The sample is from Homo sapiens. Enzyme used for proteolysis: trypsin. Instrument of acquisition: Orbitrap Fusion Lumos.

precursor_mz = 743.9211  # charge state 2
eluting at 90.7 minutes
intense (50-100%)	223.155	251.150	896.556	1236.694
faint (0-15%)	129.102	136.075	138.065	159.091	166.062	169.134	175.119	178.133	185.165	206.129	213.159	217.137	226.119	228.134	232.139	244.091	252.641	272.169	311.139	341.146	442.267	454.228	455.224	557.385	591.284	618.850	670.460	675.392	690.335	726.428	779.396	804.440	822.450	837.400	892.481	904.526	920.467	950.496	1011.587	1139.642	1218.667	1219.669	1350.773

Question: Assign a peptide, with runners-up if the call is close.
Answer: HLPGADPELVLLGR - 99%

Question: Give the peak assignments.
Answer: 175.119 is y1, 185.165 is internal LV-CO, 213.159 is internal LV, 223.155 is a2, 226.119 is internal PGA, 232.139 is y2, 244.091 is internal GAD, 251.150 is b2, 341.146 is internal PGAD, 591.284 is b6, 618.850 is y12++, 670.460 is y6, 675.392 is y13++, 896.556 is y8, 1011.587 is y9, 1139.642 is y11, 1219.669 is y12-NH3, 1236.694 is y12

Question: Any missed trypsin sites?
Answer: Zero.